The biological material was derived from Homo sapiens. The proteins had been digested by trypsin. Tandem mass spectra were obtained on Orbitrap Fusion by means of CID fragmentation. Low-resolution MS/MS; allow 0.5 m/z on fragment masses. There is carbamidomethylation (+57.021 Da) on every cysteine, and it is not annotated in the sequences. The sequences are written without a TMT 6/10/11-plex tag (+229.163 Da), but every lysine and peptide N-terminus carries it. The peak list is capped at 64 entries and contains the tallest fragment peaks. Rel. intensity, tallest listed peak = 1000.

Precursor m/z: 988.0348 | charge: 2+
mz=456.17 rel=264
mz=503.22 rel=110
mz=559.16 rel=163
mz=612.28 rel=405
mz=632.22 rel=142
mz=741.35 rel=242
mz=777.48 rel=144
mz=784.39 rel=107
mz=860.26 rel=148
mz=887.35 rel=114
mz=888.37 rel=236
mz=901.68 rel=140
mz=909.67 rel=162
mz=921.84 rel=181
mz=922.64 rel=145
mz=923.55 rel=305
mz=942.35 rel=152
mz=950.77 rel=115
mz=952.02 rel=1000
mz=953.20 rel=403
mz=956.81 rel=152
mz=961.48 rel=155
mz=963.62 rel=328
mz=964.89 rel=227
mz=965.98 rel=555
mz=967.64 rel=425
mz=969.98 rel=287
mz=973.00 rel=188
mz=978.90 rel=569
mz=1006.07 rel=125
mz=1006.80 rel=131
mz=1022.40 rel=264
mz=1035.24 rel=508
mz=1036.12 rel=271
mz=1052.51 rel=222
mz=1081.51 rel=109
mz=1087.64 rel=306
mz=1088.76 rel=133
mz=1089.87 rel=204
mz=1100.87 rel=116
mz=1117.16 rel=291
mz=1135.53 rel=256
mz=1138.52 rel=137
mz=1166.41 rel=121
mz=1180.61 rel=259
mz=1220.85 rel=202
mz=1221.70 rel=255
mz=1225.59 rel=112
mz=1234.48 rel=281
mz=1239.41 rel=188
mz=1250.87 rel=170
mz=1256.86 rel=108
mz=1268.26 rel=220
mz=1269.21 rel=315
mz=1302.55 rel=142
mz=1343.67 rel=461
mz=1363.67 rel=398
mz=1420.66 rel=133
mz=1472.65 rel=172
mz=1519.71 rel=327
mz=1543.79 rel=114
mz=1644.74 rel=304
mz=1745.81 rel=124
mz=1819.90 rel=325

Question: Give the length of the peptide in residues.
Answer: 16 residues long.

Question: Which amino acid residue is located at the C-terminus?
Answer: Arginine, i.e. R.

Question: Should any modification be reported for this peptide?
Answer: No.

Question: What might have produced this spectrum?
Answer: TTAEYQVLVEGVPSPR, 99%

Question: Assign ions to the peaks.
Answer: y4 (456.17) | b3 (503.22) | y6 (612.28) | b4 (632.22) | y7 (741.35) | b6 (923.55) | precursor-H2O 2+ (978.90) | b7 (1022.40) | y10 (1052.51) | b8 (1135.53) | y11 (1180.61) | b9 (1234.48) | y12 (1343.67) | b10 (1363.67) | b11 (1420.66) | y13 (1472.65) | b12 (1519.71) | y14 (1543.79) | y15 (1644.74)

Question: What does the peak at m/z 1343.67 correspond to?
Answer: The ion at m/z 1343.67 is y12, corresponding to the last 12 residues (YQVLVEGVPSPR), charge 1+.

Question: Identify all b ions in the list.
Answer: b3, b4, b6, b7, b8, b9, b10, b11 and b12.